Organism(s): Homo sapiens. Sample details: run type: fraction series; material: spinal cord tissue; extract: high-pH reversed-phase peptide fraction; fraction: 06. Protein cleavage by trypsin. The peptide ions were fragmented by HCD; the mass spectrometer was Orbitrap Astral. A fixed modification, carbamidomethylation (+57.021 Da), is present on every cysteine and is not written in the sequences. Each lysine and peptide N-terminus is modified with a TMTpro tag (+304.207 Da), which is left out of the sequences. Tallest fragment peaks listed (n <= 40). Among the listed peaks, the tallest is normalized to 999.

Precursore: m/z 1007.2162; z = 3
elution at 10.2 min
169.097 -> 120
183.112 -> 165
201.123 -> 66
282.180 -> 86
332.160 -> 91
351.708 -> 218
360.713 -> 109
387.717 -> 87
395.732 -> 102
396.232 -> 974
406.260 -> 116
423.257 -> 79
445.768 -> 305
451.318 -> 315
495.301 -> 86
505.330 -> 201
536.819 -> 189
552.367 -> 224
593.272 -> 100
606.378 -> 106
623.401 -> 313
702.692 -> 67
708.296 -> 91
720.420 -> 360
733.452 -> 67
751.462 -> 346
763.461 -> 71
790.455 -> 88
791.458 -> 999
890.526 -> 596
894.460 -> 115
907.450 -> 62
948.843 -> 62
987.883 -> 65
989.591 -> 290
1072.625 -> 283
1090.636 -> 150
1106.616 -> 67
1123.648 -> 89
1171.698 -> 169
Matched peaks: 791.458: b5, 890.526: b6, 720.420: b4, 751.462: y4, 451.318: y1, 623.401: y3, 445.768: y5-H2O^2+, 989.591: b7, 1072.625: b8-H2O, 552.367: y2, 505.330: b2, 1171.698: b9-H2O, 183.112: internal VT-H2O, 1090.636: b8, 169.097: internal PA, 406.260: b1, 606.378: b3, 593.272: internal PAYFN, 332.160: internal PAY, 708.296: internal PAYFND, 1123.648: y7, 763.461: a5, 733.452: y4-H2O, 1106.616: y7-NH3, 201.123: internal VT, 907.450: y13-NH3^2+
Top candidate: TVTNAVVTVPAYFNDSQR[Deamidated]QATK, 90%
Mods: citrullination on R18
Chemical formula: C121[13C]14H217N31[15N]4O42
Theoretical neutral mass: 3018.6271 Da
Matched intensity: 71%
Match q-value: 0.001
Protein: Heat shock cognate 71 kDa protein (HSPA8, P11142)
Residues: 138-159
Protein's organism: Homo sapiens
Order not shown by the fragments: V9-D15, S16-R18